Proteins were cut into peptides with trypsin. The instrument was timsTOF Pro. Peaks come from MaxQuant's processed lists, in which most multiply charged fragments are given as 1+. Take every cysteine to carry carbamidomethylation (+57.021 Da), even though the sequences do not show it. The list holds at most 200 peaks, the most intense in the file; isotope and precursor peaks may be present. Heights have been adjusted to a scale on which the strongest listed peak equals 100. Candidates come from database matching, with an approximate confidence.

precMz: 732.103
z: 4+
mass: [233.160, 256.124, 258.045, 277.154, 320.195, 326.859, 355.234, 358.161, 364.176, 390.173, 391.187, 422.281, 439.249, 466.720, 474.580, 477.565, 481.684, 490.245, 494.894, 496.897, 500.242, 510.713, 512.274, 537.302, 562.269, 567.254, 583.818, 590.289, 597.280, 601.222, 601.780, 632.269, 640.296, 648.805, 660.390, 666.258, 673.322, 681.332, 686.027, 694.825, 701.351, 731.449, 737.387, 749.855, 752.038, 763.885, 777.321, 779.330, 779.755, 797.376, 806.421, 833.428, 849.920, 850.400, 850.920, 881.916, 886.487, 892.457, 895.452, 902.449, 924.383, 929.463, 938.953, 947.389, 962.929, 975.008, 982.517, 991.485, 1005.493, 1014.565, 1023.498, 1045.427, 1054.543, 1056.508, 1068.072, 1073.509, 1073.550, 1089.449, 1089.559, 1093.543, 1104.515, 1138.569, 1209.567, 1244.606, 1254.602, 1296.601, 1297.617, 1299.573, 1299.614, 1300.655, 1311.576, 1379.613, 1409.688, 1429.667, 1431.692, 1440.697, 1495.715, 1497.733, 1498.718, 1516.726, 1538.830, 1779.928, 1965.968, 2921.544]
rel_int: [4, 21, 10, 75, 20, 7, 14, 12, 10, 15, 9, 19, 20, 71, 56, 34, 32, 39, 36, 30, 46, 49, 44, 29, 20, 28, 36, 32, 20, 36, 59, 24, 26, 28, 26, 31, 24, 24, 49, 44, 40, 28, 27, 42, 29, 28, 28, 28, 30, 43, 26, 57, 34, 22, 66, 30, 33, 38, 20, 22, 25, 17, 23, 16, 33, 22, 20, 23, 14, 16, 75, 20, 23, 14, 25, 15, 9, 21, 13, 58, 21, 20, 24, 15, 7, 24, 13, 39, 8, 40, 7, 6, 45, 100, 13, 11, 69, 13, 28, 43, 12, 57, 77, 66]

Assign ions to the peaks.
[(277.154, "y2-NH3"), (358.161, "int EEV"), (390.173, "b7-H2O++"), (422.281, "y3"), (537.302, "y4"), (601.780, "b10++"), (632.269, "b6-H2O"), (640.296, "y10-NH3++"), (648.805, "y10++"), (749.855, "b13-H2O++"), (849.920, "b15-H2O++"), (850.400, "b15-NH3++"), (1005.493, "y8-H2O"), (1023.498, "y8"), (1056.508, "y17-NH3++"), (1073.509, "b9"), (1138.569, "y18++"), (1209.567, "y9"), (1244.606, "y20++"), (1296.601, "y10"), (1299.573, "b11-NH3"), (1409.688, "y11"), (1429.667, "b12"), (1498.718, "b13-H2O"), (1516.726, "b13"), (1965.968, "y16")]

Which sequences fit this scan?
HDKGPDFYLENLSLSWEEVEDKFK - secure